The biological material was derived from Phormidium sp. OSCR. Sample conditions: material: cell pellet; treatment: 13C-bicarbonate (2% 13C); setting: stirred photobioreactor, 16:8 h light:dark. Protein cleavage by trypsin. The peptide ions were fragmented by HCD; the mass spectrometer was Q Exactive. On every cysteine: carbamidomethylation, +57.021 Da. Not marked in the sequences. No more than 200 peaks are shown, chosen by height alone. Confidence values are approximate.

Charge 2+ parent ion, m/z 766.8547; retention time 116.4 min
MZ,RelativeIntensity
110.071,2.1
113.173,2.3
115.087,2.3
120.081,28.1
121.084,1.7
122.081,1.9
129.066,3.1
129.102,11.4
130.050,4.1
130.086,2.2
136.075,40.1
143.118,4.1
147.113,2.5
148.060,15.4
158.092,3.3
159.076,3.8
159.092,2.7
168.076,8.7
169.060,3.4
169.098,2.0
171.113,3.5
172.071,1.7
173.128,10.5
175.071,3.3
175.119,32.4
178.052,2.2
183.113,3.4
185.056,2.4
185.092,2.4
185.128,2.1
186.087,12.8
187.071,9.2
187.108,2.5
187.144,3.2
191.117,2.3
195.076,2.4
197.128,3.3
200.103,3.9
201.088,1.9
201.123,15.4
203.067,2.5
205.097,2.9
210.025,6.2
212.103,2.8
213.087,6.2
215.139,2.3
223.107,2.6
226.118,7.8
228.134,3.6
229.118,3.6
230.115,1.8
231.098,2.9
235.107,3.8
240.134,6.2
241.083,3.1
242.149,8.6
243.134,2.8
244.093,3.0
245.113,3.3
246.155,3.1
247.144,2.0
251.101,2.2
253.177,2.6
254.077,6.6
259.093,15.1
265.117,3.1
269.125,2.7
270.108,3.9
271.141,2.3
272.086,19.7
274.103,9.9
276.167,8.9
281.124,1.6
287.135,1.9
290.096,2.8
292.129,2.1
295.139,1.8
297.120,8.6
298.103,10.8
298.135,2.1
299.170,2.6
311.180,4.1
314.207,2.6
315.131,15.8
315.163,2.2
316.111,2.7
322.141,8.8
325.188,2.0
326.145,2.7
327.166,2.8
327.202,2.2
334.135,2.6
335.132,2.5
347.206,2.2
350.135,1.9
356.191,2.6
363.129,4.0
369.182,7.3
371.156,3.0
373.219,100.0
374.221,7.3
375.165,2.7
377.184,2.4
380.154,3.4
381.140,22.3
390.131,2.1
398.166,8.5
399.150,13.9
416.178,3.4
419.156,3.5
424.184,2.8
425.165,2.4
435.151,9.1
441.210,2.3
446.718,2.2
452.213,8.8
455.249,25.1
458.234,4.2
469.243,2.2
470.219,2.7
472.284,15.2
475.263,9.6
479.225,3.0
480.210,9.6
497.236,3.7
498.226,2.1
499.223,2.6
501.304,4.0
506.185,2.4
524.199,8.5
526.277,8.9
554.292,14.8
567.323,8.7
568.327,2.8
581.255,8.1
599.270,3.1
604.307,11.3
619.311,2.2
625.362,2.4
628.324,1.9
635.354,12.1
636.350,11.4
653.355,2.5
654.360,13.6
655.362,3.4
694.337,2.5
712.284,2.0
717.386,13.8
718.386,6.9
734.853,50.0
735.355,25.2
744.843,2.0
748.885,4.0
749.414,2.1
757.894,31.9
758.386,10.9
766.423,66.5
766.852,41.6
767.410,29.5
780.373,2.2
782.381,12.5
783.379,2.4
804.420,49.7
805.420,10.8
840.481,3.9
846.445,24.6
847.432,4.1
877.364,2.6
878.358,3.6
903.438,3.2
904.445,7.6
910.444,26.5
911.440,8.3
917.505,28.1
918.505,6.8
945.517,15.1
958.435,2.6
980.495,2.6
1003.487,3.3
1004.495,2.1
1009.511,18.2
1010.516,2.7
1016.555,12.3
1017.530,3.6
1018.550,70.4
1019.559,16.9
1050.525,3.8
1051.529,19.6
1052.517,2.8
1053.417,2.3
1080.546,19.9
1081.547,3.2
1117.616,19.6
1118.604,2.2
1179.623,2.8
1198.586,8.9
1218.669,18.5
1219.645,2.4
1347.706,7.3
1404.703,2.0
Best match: DSSYAVQM[Oxidation]YVPTR
Match probability: 99%
PTMs: oxidation on M8 | Formula: C66H101N17O23S | Precursor neutral mass: 1531.695 Da | Order not fixed by the main ion series: D1-S2
Fragment matches:
* 136.075 = imm(Y)
* 158.092 = y1-NH3
* 175.071 = a2
* 175.119 = y1
* 185.056 = b2-H2O
* 203.067 = b2
* 272.086 = b3-H2O
* 276.167 = y2
* 290.096 = b3
* 299.170 = internal AVQ
* 322.141 = internal SYA
* 356.191 = y3-NH3
* 373.219 = y3
* 374.221 = y3 isotope
* 435.151 = b4-H2O
* 446.718 = y7-H2O^2
* 472.284 = y4
* 506.185 = b5-H2O
* 524.199 = b5
* 635.354 = y5
* 718.386 = y6-CH4SO
* 734.853 = prec-CH4SO^2
* 735.355 = prec-CH4SO^2 isotope
* 766.852 = prec^2
* 782.381 = y6
* 783.379 = y6 isotope
* 846.445 = y7-CH4SO
* 910.444 = y7
* 911.440 = y7 isotope
* 945.517 = y8-CH4SO
* 1009.511 = y8
* 1010.516 = y8 isotope
* 1016.555 = y9-CH4SO
* 1080.546 = y9
* 1081.547 = y9 isotope